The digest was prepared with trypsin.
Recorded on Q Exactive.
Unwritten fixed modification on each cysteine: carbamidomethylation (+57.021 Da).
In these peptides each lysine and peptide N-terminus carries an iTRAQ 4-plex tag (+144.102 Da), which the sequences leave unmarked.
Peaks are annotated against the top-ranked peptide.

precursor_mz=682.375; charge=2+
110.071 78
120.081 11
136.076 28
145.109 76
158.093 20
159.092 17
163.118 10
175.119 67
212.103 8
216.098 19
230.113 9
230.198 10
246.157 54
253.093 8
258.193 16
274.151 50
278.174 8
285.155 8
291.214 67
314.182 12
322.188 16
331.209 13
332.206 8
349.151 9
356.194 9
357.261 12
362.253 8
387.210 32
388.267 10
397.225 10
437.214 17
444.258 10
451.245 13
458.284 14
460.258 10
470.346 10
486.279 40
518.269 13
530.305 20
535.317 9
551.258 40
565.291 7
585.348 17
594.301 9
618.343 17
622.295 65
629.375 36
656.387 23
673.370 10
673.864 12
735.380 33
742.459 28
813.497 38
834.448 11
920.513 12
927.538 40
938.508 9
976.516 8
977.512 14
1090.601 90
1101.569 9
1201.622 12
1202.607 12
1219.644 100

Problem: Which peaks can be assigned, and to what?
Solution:
175.119	y1 +R
331.209	y3 +GV
530.305	y5 +AQ
629.375	y6 +V
742.459	y7 +L
813.497	y8 +A
927.538	y9 +N
1090.601	y10 +Y
274.151	b1 +E
437.214	b2 +Y
551.258	b3 +N
622.295	b4 +A
735.380	b5 +L
834.448	b6 +V
158.093	y1-NH3
314.182	y3-NH3
246.157	a1
594.301	a4
673.370	parent-H2O++
673.864	parent-NH3++
285.155	int. QGV
349.151	int. YNA
356.194	int. VAQG
136.076	Imm-Y
145.109	whole tag

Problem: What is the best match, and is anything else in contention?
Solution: EYNALVAQGVR, 0.99

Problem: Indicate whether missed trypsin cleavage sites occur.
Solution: No.